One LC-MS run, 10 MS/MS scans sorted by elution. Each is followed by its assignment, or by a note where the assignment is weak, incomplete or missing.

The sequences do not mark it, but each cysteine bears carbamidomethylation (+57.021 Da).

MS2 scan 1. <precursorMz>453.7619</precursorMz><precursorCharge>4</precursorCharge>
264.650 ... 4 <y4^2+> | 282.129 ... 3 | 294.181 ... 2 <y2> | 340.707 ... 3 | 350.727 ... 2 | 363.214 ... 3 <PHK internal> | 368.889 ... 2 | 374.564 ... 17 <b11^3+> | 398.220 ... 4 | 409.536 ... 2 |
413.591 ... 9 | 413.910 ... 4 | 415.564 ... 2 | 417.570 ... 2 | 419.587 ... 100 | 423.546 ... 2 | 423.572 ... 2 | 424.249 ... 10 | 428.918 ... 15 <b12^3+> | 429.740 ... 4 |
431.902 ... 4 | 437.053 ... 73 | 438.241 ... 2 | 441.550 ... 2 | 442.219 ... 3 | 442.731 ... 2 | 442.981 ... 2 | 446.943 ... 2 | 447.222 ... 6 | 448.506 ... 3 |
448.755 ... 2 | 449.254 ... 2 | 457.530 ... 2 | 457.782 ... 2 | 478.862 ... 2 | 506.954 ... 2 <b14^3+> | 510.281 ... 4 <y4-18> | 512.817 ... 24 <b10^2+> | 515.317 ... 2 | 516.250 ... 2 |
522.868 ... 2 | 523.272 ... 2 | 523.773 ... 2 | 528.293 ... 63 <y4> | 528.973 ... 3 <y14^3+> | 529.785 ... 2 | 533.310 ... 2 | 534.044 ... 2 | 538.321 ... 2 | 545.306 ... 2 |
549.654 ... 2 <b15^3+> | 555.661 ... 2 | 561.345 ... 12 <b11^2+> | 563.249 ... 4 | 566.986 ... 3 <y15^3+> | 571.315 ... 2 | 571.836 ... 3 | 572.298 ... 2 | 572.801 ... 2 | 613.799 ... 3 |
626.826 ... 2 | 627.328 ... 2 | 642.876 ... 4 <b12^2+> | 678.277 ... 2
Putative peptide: INAKKAKGVNPYPHKF
Estimated confidence: 0.99
Alternative assignments: none close

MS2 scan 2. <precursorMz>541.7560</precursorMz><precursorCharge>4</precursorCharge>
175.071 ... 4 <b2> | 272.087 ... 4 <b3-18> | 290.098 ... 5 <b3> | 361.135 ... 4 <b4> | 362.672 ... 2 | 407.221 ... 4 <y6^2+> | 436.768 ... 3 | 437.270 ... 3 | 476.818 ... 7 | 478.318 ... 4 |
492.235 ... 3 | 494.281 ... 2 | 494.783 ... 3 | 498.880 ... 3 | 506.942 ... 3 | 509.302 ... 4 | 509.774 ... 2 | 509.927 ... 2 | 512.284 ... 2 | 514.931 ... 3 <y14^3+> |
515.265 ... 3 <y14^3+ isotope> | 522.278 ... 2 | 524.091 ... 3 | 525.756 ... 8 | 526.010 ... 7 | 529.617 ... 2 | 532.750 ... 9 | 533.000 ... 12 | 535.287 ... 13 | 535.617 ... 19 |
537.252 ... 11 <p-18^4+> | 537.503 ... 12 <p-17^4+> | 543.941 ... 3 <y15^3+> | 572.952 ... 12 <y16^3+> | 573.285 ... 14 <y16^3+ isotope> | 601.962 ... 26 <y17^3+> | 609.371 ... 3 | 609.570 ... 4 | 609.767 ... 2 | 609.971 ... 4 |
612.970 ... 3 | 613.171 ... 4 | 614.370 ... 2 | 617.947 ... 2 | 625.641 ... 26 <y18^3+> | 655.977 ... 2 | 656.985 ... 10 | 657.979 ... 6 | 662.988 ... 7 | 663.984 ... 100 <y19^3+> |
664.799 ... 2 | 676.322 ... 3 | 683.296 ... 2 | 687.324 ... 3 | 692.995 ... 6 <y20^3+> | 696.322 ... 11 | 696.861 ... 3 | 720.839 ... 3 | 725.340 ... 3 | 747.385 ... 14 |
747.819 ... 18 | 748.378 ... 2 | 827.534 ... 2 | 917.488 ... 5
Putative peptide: SSDASSSGRDSGSVAPQRHIY
Estimated confidence: 0.90
Alternative assignments: none close

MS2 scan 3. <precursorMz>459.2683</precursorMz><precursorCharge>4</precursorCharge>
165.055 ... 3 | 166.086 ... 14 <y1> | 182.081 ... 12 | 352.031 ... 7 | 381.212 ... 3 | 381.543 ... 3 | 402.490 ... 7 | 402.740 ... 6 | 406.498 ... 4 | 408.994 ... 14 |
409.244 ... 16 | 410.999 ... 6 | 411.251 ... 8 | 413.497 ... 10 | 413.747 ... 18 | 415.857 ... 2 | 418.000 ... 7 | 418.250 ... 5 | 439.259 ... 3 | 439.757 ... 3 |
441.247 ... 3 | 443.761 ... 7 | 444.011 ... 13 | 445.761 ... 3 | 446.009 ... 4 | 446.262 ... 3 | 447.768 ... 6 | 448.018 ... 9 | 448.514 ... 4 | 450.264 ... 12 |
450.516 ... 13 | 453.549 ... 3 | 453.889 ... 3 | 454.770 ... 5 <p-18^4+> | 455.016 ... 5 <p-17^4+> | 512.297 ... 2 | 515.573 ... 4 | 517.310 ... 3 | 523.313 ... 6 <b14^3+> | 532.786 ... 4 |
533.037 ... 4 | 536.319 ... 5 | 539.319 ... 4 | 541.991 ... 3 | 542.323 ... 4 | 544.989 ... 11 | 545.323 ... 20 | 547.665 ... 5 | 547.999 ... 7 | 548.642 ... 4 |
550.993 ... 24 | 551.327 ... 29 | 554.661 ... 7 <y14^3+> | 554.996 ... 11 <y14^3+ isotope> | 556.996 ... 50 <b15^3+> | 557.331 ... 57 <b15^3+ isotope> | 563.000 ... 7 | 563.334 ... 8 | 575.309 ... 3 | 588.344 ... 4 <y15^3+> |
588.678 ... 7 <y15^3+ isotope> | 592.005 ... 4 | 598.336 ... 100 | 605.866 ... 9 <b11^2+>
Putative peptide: ATKRAALKEQIKQTTF
Estimated confidence: 0.90
Alternative assignments: none close

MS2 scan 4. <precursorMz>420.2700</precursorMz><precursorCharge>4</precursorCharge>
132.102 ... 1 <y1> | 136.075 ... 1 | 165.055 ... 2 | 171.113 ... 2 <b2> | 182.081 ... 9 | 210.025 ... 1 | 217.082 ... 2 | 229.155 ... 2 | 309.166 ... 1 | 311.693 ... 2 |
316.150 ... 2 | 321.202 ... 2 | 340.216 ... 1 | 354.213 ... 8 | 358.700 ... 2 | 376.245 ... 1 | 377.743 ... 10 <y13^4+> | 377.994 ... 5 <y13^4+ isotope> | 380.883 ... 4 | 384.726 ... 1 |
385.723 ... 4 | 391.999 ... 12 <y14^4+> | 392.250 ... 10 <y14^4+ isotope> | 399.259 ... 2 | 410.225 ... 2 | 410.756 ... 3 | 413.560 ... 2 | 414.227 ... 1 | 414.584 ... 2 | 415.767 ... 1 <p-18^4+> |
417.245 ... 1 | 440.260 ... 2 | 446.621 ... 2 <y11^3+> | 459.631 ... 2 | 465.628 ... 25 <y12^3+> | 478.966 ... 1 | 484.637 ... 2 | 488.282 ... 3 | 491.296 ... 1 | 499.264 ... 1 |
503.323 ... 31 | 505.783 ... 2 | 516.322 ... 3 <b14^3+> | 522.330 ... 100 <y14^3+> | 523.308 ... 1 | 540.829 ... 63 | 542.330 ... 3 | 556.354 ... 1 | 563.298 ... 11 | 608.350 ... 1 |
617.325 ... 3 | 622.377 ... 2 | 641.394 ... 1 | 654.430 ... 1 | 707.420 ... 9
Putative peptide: IGLGGKILPRRQTRL
Estimated confidence: 0.80
Alternative assignments: other (0.20)

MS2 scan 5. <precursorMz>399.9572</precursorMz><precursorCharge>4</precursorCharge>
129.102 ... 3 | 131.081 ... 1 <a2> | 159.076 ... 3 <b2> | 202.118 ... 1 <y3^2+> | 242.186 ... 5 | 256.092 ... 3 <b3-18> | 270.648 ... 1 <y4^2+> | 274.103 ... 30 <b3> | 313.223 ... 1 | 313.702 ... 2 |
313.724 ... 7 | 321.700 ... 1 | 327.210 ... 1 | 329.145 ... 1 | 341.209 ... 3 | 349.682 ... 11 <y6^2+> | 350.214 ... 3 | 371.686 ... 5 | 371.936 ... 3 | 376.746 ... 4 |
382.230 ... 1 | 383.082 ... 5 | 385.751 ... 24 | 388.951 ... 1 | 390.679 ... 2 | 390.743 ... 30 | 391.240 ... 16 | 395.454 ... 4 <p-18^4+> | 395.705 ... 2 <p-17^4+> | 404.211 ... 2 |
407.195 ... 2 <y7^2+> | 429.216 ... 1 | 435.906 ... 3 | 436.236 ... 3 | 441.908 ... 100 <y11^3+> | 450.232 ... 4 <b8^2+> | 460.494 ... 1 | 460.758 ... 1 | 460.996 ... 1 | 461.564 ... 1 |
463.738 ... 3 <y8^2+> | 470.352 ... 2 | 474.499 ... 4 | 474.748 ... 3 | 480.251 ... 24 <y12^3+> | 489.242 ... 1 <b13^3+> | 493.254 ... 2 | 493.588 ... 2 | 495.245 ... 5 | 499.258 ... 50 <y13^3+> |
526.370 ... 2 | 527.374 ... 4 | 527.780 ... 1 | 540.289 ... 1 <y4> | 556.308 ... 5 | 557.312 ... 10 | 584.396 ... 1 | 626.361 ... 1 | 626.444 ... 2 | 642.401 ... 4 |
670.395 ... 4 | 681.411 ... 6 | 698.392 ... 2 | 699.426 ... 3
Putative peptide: TGDQRLLDASHRDL
Estimated confidence: 0.99
Alternative assignments: none close

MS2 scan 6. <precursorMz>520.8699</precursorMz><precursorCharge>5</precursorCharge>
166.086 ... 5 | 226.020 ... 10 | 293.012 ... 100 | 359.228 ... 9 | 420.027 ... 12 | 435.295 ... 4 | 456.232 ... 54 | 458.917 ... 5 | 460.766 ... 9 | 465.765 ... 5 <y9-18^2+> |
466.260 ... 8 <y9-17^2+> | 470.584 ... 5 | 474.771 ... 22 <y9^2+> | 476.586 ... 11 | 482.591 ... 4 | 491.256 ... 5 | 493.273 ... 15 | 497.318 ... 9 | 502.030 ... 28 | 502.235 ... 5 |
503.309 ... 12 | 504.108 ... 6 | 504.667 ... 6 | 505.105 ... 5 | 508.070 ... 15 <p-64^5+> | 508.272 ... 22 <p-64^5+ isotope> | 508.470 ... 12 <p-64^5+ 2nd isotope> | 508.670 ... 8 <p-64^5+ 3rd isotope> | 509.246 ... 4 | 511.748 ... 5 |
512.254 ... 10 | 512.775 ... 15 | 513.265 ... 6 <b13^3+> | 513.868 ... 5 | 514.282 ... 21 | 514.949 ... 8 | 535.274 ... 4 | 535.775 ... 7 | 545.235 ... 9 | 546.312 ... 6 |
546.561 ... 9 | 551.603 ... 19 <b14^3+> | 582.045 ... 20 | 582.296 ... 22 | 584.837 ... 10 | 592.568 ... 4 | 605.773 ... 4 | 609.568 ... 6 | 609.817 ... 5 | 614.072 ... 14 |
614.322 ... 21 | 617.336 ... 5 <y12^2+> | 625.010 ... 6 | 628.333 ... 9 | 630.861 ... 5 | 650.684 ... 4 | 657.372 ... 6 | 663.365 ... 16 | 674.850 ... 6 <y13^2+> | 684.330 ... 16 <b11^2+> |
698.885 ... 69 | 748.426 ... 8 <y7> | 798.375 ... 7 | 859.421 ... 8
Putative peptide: FKSSREELM[Oxidation]KDIGDLSKKISGSE
Estimated confidence: 0.60
Alternative assignments: other (0.40)

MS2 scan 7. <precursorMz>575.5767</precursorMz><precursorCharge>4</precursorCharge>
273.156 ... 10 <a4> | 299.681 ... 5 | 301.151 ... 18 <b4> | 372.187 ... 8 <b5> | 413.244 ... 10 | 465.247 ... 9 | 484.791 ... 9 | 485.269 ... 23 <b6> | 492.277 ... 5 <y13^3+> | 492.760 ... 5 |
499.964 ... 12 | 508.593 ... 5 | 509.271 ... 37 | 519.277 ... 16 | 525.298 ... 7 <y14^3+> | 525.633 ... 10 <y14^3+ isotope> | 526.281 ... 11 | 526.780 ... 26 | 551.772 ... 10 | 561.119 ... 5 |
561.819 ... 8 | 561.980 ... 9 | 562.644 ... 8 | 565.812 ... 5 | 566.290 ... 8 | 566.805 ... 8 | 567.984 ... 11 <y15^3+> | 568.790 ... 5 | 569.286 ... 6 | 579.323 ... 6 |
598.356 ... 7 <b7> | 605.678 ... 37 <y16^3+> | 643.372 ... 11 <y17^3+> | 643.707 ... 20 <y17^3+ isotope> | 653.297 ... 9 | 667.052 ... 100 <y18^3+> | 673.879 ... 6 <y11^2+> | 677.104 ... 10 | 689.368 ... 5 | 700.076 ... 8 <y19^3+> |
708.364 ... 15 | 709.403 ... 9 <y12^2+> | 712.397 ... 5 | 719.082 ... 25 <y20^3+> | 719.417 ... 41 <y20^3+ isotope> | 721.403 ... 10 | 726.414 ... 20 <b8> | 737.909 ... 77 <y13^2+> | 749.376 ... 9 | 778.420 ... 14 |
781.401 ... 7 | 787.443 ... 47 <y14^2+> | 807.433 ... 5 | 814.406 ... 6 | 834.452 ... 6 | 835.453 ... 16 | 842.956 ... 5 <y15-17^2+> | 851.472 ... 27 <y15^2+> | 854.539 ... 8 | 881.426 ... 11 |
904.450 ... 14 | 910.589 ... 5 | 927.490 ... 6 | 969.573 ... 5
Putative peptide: SGGVAIIQVGAQTETELKEKKL
Estimated confidence: 0.90
Alternative assignments: none close

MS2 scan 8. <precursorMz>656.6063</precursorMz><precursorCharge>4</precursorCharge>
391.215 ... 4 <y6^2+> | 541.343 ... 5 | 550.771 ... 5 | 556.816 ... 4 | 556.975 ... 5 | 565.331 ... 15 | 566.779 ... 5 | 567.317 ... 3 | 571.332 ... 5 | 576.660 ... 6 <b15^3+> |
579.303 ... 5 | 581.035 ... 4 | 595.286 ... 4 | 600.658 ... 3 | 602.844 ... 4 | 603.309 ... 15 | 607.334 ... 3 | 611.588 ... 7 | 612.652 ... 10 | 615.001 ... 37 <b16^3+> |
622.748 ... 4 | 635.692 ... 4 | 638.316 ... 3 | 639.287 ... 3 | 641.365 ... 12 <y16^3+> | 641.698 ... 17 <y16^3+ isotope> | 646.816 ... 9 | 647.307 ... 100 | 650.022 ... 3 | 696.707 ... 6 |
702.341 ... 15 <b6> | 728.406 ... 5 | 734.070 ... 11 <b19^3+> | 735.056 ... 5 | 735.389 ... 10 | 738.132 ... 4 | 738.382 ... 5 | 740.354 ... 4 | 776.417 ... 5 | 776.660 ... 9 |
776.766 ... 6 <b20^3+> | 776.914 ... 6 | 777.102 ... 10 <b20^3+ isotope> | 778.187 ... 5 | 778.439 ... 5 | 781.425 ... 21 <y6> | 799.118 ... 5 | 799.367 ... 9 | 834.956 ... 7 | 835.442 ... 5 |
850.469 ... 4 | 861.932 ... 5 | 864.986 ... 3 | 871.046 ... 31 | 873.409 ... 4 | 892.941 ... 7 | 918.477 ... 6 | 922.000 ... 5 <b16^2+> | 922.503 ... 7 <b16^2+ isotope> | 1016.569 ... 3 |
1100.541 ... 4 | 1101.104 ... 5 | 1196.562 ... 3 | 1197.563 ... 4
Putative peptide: RTLSEDVKNKLKESVDPFIKNY
Estimated confidence: 0.60
Alternative assignments: other (0.40)

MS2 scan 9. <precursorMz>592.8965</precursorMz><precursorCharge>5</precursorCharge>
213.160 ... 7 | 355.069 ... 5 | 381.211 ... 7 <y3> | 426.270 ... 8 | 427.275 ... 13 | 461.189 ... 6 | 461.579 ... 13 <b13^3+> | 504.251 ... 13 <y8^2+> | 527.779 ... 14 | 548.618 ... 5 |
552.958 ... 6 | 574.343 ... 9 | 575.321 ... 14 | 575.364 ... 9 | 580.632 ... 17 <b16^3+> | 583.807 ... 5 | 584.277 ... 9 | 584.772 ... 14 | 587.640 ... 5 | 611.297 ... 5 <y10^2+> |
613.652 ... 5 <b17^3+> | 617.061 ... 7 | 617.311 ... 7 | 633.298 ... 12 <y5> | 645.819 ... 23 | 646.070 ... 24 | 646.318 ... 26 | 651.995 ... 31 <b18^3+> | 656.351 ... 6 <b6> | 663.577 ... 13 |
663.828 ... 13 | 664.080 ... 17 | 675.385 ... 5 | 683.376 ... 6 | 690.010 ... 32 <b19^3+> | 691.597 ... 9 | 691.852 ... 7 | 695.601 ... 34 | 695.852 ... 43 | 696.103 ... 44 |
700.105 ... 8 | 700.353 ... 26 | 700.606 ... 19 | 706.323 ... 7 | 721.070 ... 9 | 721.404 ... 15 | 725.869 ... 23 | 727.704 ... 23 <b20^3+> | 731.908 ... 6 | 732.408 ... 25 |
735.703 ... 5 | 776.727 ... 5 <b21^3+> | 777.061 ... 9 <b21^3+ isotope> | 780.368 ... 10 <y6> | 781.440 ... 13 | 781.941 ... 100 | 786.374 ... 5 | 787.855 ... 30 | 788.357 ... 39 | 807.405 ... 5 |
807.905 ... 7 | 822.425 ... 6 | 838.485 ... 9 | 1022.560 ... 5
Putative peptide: ARTNGRDAIVRGDLEDVDNLFHDAKY
Estimated confidence: 0.90
Alternative assignments: none close

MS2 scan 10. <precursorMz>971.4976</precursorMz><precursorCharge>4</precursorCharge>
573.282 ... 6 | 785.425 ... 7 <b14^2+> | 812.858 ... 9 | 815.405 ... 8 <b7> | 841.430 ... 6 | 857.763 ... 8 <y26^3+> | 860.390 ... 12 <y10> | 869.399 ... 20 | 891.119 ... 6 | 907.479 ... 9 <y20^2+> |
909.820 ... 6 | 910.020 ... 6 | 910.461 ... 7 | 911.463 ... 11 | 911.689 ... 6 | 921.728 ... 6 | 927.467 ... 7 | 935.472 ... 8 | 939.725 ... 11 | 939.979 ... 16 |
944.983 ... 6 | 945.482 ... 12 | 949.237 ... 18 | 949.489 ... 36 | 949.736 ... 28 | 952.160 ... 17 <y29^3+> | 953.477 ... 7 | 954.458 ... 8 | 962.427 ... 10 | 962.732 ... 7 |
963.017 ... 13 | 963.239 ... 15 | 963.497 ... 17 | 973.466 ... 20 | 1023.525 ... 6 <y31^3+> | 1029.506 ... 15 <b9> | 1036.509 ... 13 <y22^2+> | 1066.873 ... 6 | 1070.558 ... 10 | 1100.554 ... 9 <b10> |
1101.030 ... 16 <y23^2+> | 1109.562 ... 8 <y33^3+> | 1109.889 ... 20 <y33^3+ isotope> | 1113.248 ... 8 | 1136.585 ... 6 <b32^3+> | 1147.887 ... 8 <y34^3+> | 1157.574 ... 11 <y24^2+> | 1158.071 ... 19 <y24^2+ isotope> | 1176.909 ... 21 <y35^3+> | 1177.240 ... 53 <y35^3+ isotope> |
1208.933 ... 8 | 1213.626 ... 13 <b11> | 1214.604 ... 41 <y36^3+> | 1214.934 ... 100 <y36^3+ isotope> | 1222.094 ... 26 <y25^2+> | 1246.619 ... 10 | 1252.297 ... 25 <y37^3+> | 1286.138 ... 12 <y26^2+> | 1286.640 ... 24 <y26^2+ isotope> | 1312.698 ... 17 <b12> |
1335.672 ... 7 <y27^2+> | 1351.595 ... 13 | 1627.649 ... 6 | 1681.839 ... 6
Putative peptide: KLLSDEEVDALVKEIEEEKAAAEAAKRGGQQAGGSGQA
Estimated confidence: 0.90
Alternative assignments: none close

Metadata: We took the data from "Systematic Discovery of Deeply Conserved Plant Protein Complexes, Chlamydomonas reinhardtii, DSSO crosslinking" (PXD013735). Organism: Chlamydomonas reinhardtii. Co-fractionation and crosslinking mass spectrometry to discover conserved protein complexes in Chlamydomonas reinhardtii. A native cell extract was separated by size exclusion chromatography. Each fraction was crosslinked with DSSO and digested with trypsin or chymotrypsin, and each digest was run twice. The digestion used chymotrypsin. Spectra were acquired by CID fragmentation; the instrument was Orbitrap Fusion Lumos.